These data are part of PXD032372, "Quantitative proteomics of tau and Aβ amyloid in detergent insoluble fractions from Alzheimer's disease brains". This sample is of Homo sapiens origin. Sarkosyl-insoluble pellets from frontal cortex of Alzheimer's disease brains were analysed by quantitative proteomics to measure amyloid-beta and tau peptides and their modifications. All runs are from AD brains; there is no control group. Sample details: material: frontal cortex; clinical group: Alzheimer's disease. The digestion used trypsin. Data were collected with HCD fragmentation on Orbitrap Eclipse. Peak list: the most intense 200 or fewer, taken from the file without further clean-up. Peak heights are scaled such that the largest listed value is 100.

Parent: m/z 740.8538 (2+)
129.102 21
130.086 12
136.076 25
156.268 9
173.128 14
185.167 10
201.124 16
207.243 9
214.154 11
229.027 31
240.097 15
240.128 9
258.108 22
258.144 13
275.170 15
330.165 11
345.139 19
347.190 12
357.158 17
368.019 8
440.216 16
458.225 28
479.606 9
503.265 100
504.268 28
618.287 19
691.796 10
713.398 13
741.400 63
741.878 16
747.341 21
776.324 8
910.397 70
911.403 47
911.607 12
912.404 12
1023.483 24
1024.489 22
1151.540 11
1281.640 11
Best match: LSEQIYEDPMQK
Conf.: 99%
Modifications: none
Formula: C64H101N15O23S
Monoisotopic mass: 1479.6915 Da
Precursor mass error: +1.0 ppm
Backbone bonds with an ion: 8 of 11
Protein's organism: Homo sapiens
Fragment ions: [(129.102, "y1-H2O"), (130.086, "y1-NH3"), (136.076, "Imm-Y"), (173.128, "a2"), (201.124, "b2"), (240.097, "int EQ-H2O"), (258.108, "int EQ"), (258.144, "y2-NH3"), (275.170, "y2"), (330.165, "b3"), (345.139, "int SEQ"), (357.158, "int PMQ"), (440.216, "b4-H2O"), (458.225, "b4"), (503.265, "y4"), (504.268, "y4+i"), (618.287, "y5"), (747.341, "y6"), (910.397, "y7"), (911.403, "y7+i"), (912.404, "y7+2i"), (1023.483, "y8"), (1024.489, "y8+i"), (1151.540, "y9")]